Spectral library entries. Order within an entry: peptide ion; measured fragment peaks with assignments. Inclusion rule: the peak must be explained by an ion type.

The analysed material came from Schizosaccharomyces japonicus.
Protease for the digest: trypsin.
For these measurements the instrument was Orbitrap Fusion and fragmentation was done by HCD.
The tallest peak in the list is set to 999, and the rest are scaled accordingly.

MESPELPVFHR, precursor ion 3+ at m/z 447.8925
102.055 | 11 imm E
104.052 | 78 imm M
157.096 | 13 int SP-CO
169.133 | 40 int PV-CO
175.118 | 63 y1
185.091 | 40 int SP
197.127 | 23 int PV
199.107 | 42 int PE-CO
227.102 | 158 int PE
233.095 | 95 a2
261.090 | 82 b2
295.149 | 16 y2-NH3
296.124 | 34 int ESP-H2O
312.178 | 42 y2
314.134 | 148 int ESP
328.186 | 84 y5(2+)
332.186 | 18 y8(3+)
340.187 | 79 int PEL
348.121 | 40 b3
384.729 | 39 y6(2+)
427.219 | 29 int SPEL
442.220 | 24 precursor-NH3(3+)
459.246 | 246 y3
497.778 | 42 y8(2+)
541.292 | 19 y9(2+)
558.314 | 172 y4
574.217 | 67 b5
638.341 | 44 y5-NH3
655.367 | 999 y5
687.301 | 42 b6
768.450 | 155 y6
897.490 | 112 y7
994.553 | 31 y8
Est. probability: 99%

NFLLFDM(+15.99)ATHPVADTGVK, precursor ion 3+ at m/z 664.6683
147.112 | 110 y1
234.124 | 582 a2
262.119 | 439 b2
375.203 | 562 b3
404.249 | 364 y4
590.320 | 151 y6
621.813 | 125 y12(2+)
622.313 | 155 y12(2+)+i
647.321 | 160 y13-CH4SO(2+)
679.329 | 383 y13(2+)
720.863 | 209 y14-CH4SO(2+)
752.859 | 968 y14(2+)
777.403 | 312 y15-CH4SO(2+)
786.438 | 999 y8
809.400 | 562 y15(2+)
809.902 | 877 y15(2+)+i
833.949 | 177 y16-CH4SO(2+)
865.942 | 777 y16(2+)
923.495 | 248 y9
Est. probability: 99%

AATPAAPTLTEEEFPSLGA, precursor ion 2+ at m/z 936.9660
120.080 | 53 imm F
167.081 | 68 int PS-H2O
185.091 | 63 int PS
240.133 | 87 int PAA
244.128 | 63 b3
260.160 | 86 y3
270.145 | 30 int ATP
280.165 | 133 int PSL-H2O
298.175 | 70 int PSL
341.181 | 48 b4
347.191 | 36 y4
355.197 | 69 int PSLG
394.208 | 82 b5-H2O
412.218 | 150 b5
413.235 | 34 int PTLT
426.233 | 39 y5-H2O
438.234 | 45 int PAAPT
444.244 | 999 y5
455.260 | 56 a6
465.245 | 342 b6-H2O
483.255 | 394 b6
489.183 | 32 int TEEE
542.281 | 46 int PTLTE
551.316 | 55 int PAAPTL
591.314 | 218 y6
671.323 | 98 int PTLTEE
681.352 | 44 b8
776.429 | 121 b9-H2O
794.440 | 139 b9
895.486 | 56 b10
1024.531 | 31 b11
1153.578 | 33 b12
1282.615 | 64 b13
1429.671 | 35 b14
Est. probability: 99%